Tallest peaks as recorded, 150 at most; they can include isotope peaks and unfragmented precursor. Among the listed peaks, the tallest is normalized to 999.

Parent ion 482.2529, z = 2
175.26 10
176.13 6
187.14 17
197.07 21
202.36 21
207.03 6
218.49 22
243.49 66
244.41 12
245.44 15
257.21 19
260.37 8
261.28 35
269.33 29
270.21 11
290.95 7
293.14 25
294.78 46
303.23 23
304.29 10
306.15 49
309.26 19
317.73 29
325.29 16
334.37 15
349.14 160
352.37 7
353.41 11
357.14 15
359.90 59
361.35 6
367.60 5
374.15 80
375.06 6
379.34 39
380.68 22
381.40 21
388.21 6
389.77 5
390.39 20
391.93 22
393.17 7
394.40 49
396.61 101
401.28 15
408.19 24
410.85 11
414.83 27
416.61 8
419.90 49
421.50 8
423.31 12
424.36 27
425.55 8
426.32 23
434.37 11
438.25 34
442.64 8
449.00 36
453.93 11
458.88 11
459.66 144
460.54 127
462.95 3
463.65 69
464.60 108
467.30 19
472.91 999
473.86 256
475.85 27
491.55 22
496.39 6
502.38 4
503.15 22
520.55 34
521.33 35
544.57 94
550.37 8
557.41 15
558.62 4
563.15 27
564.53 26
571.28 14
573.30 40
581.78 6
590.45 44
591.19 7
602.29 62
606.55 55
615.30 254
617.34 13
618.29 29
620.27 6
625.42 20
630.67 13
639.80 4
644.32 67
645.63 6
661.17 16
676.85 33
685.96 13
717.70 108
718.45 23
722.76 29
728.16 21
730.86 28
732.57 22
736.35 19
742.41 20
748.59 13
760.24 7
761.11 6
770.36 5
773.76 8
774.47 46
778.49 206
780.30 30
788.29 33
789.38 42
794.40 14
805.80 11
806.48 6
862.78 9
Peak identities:
- y(2), 303.23
- y(3), 374.15
- y(5), 544.57
- y(6), 615.30
- y(7), 778.49
- b(3), 349.14
- b(8), 789.38
- b(6)-NH3, 573.30
- b(7)-NH3, 644.32
- y(3) 13C, 375.06
Candidate: NAYAAVAQR
ID confidence: 99%
Runners-up: nothing close
Chemical formula: C41H66N14O13
Intensity explained: 20%
Bond coverage: 6 of 8
Organism: Serendipita vermifera

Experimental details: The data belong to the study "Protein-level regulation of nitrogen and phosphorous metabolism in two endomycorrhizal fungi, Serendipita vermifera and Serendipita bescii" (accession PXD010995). Sample: Serendipita vermifera MAFF 305830. Sample details: method: 2D LC-MS/MS, LTQ Orbitrap. Digestion was done with trypsin. Low-resolution MS/MS; allow 0.5 m/z on fragment masses.